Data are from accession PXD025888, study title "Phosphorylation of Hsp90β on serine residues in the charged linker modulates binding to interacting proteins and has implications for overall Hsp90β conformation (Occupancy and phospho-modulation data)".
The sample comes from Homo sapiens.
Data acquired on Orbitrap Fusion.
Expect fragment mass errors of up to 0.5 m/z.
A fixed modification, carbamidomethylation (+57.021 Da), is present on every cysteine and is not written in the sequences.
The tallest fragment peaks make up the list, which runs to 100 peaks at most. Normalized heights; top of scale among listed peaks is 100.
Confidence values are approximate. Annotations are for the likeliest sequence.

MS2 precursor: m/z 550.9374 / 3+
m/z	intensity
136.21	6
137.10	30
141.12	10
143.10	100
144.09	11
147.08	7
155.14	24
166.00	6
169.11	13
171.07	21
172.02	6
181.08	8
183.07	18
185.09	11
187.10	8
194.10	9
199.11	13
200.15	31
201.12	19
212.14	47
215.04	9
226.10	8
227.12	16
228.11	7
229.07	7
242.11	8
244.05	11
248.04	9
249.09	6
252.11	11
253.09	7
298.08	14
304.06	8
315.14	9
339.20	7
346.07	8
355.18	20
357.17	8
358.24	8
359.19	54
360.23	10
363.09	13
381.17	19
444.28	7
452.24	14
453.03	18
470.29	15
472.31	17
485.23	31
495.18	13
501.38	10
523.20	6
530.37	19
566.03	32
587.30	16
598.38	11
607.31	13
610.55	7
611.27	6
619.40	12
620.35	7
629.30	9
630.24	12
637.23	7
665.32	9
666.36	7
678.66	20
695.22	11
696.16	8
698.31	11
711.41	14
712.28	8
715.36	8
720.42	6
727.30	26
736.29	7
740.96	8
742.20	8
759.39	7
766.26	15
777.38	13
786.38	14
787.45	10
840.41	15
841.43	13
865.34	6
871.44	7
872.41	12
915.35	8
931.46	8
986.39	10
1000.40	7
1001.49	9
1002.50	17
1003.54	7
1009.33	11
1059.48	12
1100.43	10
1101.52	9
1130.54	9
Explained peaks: y1 = 155.14, y2 = 212.14, y3 = 359.19, y4 = 472.31, y5 = 587.30, y6 = 715.36, y7 = 786.38, y8 = 915.35, y9 = 986.39, y10 = 1100.43, y11++ = 619.40, y13++ = 740.96, b2 = 171.07, b6 = 665.32, b7 = 736.29, b8 = 865.34, b13++ = 720.42, y1-H2O = 137.10, y2-H2O = 194.10, y6-NH3 = 698.31, b13-H2O++ = 711.41, a2 = 143.10, a5 = 523.20, y9-H2O++ or y9-NH3++ = 485.23, y3 M+1 = 360.23, y10 M+1 = 1101.52
Top hit: AVDQHNAEAQDIFGK[Label:13C(6)15N(2)]
ID confidence: 99%
Mods: a heavy SILAC label on K15; Elemental formula: C64[13C]6H107N19[15N]2O25; Calculated mass: 1649.7889 Da; Bond coverage: 12 of 14; Order taken from the database: A1-V2, D3-Q4